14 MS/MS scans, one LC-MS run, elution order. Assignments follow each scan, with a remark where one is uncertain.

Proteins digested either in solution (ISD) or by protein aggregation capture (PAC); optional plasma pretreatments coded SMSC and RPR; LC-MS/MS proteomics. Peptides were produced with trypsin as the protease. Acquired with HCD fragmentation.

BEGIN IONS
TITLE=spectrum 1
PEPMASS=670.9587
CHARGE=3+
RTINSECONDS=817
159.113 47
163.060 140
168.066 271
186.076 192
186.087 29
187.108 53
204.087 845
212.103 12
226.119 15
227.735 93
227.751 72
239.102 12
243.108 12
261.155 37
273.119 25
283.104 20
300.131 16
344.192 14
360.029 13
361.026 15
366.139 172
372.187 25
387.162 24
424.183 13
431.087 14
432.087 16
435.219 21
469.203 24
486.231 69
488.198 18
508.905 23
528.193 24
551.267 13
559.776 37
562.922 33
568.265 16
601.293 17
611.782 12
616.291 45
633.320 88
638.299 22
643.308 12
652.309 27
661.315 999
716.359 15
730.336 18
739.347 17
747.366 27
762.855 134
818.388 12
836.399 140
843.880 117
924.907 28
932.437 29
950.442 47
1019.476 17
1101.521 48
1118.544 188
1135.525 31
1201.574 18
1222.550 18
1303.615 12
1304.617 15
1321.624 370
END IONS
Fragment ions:
mz,ion
261.155,y2 +NK
435.219,y4 +SS
633.320,y6 +PT
747.366,y7 +N
932.437,y9 +GQ
1019.476,y10 +S
187.108,b2 +VS
372.187,b4 +GQ
486.231,b5 +N
616.291,y6-NH3
730.336,y7-NH3
226.119,b3-H2O
469.203,b5-NH3
159.113,a2
344.192,a4
168.066,ox HexNAc-2H2O
186.076,ox HexNAc-H2O
204.087,ox HexNAc
366.139,ox HexHexNAc
508.905,Y2+++
528.193,ox Hex2HexNAc
559.776,Y0++
562.922,Y3+++
661.315,Y1++
762.855,Y2++
843.880,Y3++
924.907,Y4++
1118.544,Y0
1321.624,Y1
186.087,int GQ
212.103,int NP
243.108,int QN
273.119,int SGQ
300.131,int GQN
387.162,int SGQN
Proposed peptide: VSGQNPTSSN[Glycan:HexNAc2Hex3]K (fairly high)

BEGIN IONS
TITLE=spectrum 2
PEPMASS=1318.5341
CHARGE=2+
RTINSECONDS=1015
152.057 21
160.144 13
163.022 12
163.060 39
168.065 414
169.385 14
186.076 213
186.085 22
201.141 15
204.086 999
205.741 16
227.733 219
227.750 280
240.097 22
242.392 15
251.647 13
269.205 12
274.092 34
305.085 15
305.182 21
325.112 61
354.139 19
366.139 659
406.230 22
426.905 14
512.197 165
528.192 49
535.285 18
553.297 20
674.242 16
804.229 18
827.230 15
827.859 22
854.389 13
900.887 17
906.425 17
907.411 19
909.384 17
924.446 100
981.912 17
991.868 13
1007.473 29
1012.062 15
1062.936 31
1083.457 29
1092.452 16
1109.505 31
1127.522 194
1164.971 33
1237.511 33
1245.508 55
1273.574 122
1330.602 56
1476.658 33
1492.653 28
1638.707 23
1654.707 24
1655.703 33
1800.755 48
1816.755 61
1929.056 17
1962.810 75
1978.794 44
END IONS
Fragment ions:
mz,ion
305.182,y3 +SAK
406.230,y4 +T
553.297,y5 +F
535.285,y5-H2O
240.097,b2-H2O
354.139,b3-H2O
168.065,ox HexNAc-2H2O
186.076,ox HexNAc-H2O
204.086,ox HexNAc
366.139,ox HexHexNAc
512.197,ox HexHexNAcFuc
528.192,ox Hex2HexNAc
827.859,Y4++
924.446,Y0
1127.522,Y1
1273.574,Y1+Fuc
1330.602,Y2
1476.658,Y2+Fuc
1492.653,Y3
1654.707,Y4
1816.755,Y5
1655.703,Y4 13C
Proposed peptide: EQNFTSAK carrying about 1712 Da of N-glycan of unsettled composition (fairly high)

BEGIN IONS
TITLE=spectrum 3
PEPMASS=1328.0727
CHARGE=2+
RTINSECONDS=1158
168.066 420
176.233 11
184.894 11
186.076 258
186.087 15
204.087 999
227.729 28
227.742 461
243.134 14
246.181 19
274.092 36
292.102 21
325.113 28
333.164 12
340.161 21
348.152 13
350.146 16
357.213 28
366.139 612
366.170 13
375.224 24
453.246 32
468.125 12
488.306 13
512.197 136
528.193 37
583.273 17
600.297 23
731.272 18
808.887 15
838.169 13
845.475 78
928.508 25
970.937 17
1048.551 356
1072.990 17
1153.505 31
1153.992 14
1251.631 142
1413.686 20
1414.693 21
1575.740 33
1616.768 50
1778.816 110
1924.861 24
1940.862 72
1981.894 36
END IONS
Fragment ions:
mz,ion
246.181,y2 +VK
375.224,y3 +E
488.306,y4 +I
186.087,b2 +AN
600.297,b6
357.213,y3-H2O
340.161,b4-H2O
453.246,b5-H2O
583.273,b6-NH3
168.066,ox HexNAc-2H2O
186.076,ox HexNAc-H2O
204.087,ox HexNAc
366.139,ox HexHexNAc
512.197,ox HexHexNAcFuc
528.193,ox Hex2HexNAc
845.475,Y0
1048.551,Y1
1251.631,Y2
1413.686,Y3
1575.740,Y4
243.134,int IE
1414.693,Y3 13C
Proposed peptide: ANATIEVK, glycosylated (about 1810 Da of glycan, composition uncertain) (fairly high)

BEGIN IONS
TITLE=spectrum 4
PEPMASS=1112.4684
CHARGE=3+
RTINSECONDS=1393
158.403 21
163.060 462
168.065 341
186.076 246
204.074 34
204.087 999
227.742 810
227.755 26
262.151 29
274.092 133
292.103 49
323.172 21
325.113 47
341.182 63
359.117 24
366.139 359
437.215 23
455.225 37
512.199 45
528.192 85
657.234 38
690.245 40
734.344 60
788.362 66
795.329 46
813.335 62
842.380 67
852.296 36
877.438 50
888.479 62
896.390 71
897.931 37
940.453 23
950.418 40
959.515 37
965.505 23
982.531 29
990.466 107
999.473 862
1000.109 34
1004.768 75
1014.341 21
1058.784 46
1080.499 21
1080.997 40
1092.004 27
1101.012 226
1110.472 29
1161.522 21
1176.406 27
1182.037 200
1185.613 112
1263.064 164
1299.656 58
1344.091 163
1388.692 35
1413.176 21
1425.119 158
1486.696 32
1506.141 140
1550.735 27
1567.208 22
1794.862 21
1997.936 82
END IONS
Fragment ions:
mz,ion
262.151,y2 +SR
982.531,y9
359.117,b3 +EDN
813.335,b7
1110.472,b10 +PEA
965.505,y9-NH3
795.329,b7-H2O
168.065,ox HexNAc-2H2O
186.076,ox HexNAc-H2O
204.087,ox HexNAc
366.139,ox HexHexNAc
528.192,ox Hex2HexNAc
734.344,Y2+++
788.362,Y3+++
842.380,Y4+++
896.390,Y5+++
897.931,Y0++
999.473,Y1++
1101.012,Y2++
1182.037,Y3++
1263.064,Y4++
1344.091,Y5++
1794.862,Y0
1997.936,Y1
341.182,int PDK
455.225,int NPDK
Proposed peptide: EDNPDKNPEAPLNVSR, glycosylated (about 1541 Da of glycan, composition uncertain) (fairly high)

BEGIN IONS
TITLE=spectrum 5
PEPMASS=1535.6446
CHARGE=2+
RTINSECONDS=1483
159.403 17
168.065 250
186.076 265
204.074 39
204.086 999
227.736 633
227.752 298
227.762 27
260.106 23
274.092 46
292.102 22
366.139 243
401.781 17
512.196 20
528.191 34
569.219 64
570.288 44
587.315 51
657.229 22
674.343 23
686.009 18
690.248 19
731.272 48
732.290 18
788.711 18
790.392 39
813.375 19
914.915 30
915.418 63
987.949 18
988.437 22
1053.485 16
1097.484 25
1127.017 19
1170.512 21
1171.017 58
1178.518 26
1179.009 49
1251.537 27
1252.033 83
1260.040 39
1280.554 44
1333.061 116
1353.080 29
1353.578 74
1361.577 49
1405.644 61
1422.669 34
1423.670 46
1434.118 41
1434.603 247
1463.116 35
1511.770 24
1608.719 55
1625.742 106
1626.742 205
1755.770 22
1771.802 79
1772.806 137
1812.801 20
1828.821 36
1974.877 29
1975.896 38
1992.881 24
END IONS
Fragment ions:
mz,ion
587.315,y5
674.343,y6 +S
260.106,b2 +QM
570.288,y5-NH3
732.290,b6-NH3
915.418,b8-H2O
168.065,ox HexNAc-2H2O
186.076,ox HexNAc-H2O
204.086,ox HexNAc
366.139,ox HexHexNAc
512.196,ox HexHexNAcFuc
528.191,ox Hex2HexNAc
813.375,Y1++
914.915,Y2++
987.949,Y2+Fuc++
1422.669,Y0
1625.742,Y1
1771.802,Y1+Fuc
1828.821,Y2
1974.877,Y2+Fuc
1423.670,Y0 13C
1626.742,Y1 13C
1772.806,Y1+Fuc 13C
1975.896,Y2+Fuc 13C
Proposed peptide: QMVENFSPNQTK, glycosylated (about 1648 Da of glycan, composition uncertain) (fairly high)

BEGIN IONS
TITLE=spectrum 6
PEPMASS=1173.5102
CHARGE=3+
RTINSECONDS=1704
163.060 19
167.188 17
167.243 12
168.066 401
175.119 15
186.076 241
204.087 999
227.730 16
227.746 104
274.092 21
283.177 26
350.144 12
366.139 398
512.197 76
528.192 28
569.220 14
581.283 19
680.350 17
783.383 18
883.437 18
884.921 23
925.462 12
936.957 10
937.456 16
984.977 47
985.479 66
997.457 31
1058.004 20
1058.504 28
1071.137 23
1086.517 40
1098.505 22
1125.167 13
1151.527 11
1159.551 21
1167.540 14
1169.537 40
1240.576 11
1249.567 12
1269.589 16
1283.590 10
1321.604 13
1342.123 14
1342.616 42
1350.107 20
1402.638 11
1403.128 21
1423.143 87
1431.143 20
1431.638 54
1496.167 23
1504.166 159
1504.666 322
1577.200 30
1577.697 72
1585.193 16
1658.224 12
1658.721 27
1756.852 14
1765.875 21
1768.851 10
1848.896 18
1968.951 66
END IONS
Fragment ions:
mz,ion
175.119,y1 +R
581.283,y4 +GWY
680.350,y5 +V
997.457,y8 +GME
1098.505,y9 +T
1169.537,y10 +A
1283.590,y11 +N
783.383,y14++ +PGK
1086.517,b11
1151.527,y10-H2O
168.066,ox HexNAc-2H2O
186.076,ox HexNAc-H2O
204.087,ox HexNAc
366.139,ox HexHexNAc
512.197,ox HexHexNAcFuc
528.192,ox Hex2HexNAc
883.437,Y0++
984.977,Y1++
1058.004,Y1+Fuc++
1159.551,Y2+Fuc++
1167.540,Y3++
1765.875,Y0
1968.951,Y1
283.177,int PGK
985.479,Y1++ 13C
1058.504,Y1+Fuc++ 13C
Proposed peptide: ISPGKNATGMEVGWYR carrying about 1753 Da of N-glycan of unsettled composition (fairly high)

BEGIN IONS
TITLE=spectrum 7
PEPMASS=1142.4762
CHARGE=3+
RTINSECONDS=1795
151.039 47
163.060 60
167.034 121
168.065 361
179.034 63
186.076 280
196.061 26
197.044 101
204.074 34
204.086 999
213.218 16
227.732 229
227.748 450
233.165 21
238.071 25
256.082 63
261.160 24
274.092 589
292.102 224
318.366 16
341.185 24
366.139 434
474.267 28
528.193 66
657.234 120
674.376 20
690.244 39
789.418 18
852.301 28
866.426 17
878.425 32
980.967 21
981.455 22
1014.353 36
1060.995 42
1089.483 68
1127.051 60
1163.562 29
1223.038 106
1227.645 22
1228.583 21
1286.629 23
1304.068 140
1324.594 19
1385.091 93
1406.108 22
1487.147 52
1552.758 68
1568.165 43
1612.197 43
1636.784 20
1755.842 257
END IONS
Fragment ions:
mz,ion
474.267,y4
674.376,y6 +SI
789.418,y7 +D
1163.562,y10 +PYN
261.160,b2 +FL
233.165,a2
168.065,ox HexNAc-2H2O
186.076,ox HexNAc-H2O
204.086,ox HexNAc
274.092,ox NeuAc-H2O
292.102,ox NeuAc
366.139,ox HexHexNAc
528.193,ox Hex2HexNAc
657.234,ox HexHexNAcNeuAc
878.425,Y1++
1060.995,Y3++
1223.038,Y5++
1552.758,Y0
1755.842,Y1
Proposed peptide: FLEPYN[Glycan:HexNAc3Hex6NeuAc1]DSIQAQK (fairly high)

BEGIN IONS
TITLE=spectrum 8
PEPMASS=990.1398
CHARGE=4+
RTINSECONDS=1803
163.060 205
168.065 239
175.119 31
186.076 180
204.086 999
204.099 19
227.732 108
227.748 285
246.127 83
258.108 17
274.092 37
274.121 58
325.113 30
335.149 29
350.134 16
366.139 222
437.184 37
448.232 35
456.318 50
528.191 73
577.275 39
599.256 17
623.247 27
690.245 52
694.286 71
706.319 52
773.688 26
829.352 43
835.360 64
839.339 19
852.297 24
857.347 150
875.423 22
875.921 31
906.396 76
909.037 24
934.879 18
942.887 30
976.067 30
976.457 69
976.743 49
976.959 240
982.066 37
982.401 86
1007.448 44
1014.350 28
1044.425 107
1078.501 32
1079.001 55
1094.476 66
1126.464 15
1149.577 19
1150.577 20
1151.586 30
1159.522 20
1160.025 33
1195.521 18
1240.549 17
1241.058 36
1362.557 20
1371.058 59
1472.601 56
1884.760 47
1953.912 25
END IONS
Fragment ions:
mz,ion
175.119,y1 +R
335.149,y2 +C[Carbamidomethyl]
448.232,y3 +L
577.275,y4 +E
706.319,y5 +E
835.360,y6 +E
906.396,y7 +A
1007.448,y8 +T
1094.476,y9 +S
1195.521,y10 +T
1884.760,y17
942.887,y17++
274.121,b2 +C[Carbamidomethyl]L
437.184,b3 +Y
623.247,b5 +GE
694.286,b6 +A
857.347,b7 +Y
839.339,b7-H2O
246.127,a2
829.352,a7
168.065,ox HexNAc-2H2O
186.076,ox HexNAc-H2O
204.086,ox HexNAc
366.139,ox HexHexNAc
528.191,ox Hex2HexNAc
982.066,Y1+++
1371.058,Y0++
1472.601,Y1++
258.108,int GEA
350.134,int YGE
982.401,Y1+++ 13C
Proposed peptide: C[Carbamidomethyl]LYGEAYPSC[Carbamidomethyl]SSGN[Glycan:HexNAc2Hex5]TSTAEEELC[Carbamidomethyl]R (fairly high)

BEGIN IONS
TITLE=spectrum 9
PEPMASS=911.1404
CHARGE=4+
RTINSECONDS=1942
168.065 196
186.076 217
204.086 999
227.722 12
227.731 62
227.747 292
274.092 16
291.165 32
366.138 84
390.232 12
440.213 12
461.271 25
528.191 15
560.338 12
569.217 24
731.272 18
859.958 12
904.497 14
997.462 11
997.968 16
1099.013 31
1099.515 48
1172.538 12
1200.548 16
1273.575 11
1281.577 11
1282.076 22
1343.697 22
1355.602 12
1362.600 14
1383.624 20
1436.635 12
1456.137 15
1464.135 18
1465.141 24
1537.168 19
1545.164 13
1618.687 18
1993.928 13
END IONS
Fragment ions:
mz,ion
291.165,y3 +SGK
390.232,y4 +V
461.271,y5 +A
560.338,y6 +V
904.497,y9 +AC[Carbamidomethyl]L
1343.697,y13
731.272,b7-NH3
168.065,ox HexNAc-2H2O
186.076,ox HexNAc-H2O
204.086,ox HexNAc
366.138,ox HexHexNAc
528.191,ox Hex2HexNAc
997.462,Y0++
1099.013,Y1++
1200.548,Y2++
1273.575,Y2+Fuc++
1281.577,Y3++
1362.600,Y4++
1993.928,Y0
440.213,int PNLD
997.968,Y0++ 13C
1099.515,Y1++ 13C
1282.076,Y3++ 13C
Proposed peptide: TNSTC[Carbamidomethyl]SPNLDAC[Carbamidomethyl]LVAVSGK with an N-glycan of about 1648 Da, composition not settled (fairly high)

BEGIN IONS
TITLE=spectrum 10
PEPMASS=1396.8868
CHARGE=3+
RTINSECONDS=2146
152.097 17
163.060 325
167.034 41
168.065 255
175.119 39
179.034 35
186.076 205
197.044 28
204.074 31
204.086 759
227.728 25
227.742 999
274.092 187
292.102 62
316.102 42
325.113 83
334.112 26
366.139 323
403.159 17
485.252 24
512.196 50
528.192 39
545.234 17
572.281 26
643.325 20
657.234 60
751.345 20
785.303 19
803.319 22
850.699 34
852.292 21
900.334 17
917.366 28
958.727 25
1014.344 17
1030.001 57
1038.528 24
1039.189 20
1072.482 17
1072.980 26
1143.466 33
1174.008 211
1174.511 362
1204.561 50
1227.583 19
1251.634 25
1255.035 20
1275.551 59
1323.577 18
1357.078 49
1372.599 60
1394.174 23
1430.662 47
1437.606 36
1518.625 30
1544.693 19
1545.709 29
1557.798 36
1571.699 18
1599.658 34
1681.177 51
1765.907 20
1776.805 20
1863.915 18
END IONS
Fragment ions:
mz,ion
175.119,y1 +R
485.252,y3 +FY
572.281,y4 +S
643.325,y5 +A
1227.583,y10
1571.699,y13 +TEN
803.319,b7
917.366,b8 +N
1143.466,b10 +PE
785.303,b7-H2O
900.334,b8-NH3
168.065,ox HexNAc-2H2O
186.076,ox HexNAc-H2O
204.086,ox HexNAc
274.092,ox NeuAc-H2O
292.102,ox NeuAc
366.139,ox HexHexNAc
512.196,ox HexHexNAcFuc
528.192,ox Hex2HexNAc
657.234,ox HexHexNAcNeuAc
850.699,Y2+++
958.727,Y4+++
1072.482,Y0++
1174.008,Y1++
1275.551,Y2++
1437.606,Y4++
1518.625,Y5++
1072.980,Y0++ 13C
1174.511,Y1++ 13C
Proposed peptide: AAEDWTENPEPFNASFYR carrying about 2044 Da of N-glycan of unsettled composition, taking the precursor as the M+1 isotope peak (fairly high)

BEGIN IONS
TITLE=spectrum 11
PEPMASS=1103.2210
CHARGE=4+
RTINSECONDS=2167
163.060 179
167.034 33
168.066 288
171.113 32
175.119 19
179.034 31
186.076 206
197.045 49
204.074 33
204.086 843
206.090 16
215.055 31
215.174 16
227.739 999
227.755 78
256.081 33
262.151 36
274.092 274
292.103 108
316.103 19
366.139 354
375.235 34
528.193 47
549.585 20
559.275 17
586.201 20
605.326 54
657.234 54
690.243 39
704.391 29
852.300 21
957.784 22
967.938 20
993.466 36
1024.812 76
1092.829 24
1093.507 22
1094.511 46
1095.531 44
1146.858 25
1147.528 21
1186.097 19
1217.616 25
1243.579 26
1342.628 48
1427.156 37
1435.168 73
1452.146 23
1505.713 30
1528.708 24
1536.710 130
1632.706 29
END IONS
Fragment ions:
mz,ion
175.119,y1 +R
262.151,y2 +S
375.235,y3 +L
605.326,y5 +TE
704.391,y6 +V
993.466,y8 +C[Carbamidomethyl]E
1094.511,y9 +T
171.113,b2 +GI
1342.628,b13
168.066,ox HexNAc-2H2O
186.076,ox HexNAc-H2O
204.086,ox HexNAc
366.139,ox HexHexNAc
528.193,ox Hex2HexNAc
1024.812,Y1+++
1435.168,Y0++
1536.710,Y1++
Proposed peptide: GIASLTM[Oxidation]DTHEAVVGNYTC[Carbamidomethyl]EVTELSR carrying about 1541 Da of N-glycan of unsettled composition (fairly high)

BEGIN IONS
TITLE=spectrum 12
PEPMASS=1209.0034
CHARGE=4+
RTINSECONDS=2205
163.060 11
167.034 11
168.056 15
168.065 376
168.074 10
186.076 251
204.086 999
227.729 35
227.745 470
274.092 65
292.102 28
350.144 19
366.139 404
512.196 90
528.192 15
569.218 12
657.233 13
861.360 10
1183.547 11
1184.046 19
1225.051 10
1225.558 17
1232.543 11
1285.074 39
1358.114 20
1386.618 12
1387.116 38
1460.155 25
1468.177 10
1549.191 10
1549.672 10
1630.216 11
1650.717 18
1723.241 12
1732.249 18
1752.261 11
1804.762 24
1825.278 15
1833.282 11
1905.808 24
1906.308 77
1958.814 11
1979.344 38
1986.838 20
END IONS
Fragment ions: no ion series assigned
Proposed peptide: not identified

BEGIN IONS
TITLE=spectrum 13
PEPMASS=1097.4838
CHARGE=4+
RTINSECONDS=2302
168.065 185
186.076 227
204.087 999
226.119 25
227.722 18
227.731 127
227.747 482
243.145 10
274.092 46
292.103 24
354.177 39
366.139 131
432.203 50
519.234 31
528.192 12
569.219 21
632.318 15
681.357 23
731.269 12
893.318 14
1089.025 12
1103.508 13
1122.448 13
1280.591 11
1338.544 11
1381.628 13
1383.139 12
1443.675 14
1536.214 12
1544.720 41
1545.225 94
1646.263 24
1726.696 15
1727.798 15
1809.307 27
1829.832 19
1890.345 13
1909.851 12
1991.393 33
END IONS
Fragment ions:
mz,ion
432.203,y3 +PC[Carbamidomethyl]R
519.234,y4 +S
632.318,y5 +L
1338.544,y11
681.357,b6
168.065,ox HexNAc-2H2O
186.076,ox HexNAc-H2O
204.087,ox HexNAc
366.139,ox HexHexNAc
528.192,ox Hex2HexNAc
1544.720,Y1++
1646.263,Y2++
226.119,int PQ
354.177,int PQQ
1545.225,Y1++ 13C
Proposed peptide: VDIPQQPMGIIAVANDTNSC[Carbamidomethyl]ELSPC[Carbamidomethyl]R with an N-glycan of about 1502 Da, composition not settled (fairly high)

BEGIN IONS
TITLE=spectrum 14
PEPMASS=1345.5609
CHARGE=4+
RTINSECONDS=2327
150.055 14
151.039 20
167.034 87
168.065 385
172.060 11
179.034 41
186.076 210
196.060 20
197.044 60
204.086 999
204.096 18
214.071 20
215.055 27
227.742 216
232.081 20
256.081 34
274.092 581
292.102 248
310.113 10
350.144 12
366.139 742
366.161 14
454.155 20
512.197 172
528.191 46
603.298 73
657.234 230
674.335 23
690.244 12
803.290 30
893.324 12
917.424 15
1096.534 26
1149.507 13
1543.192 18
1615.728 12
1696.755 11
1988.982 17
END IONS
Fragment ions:
mz,ion
603.298,y5
674.335,y6 +A
917.424,y8 +NE
1149.507,y10 +TM
168.065,ox HexNAc-2H2O
186.076,ox HexNAc-H2O
204.086,ox HexNAc
274.092,ox NeuAc-H2O
292.102,ox NeuAc
366.139,ox HexHexNAc
512.197,ox HexHexNAcFuc
528.191,ox Hex2HexNAc
657.234,ox HexHexNAcNeuAc
1096.534,Y1++
1988.982,Y0
Proposed peptide: AVISLLNETMNEAPEETK carrying about 3389 Da of N-glycan of unsettled composition, taking the precursor as the M+1 isotope peak (fairly high)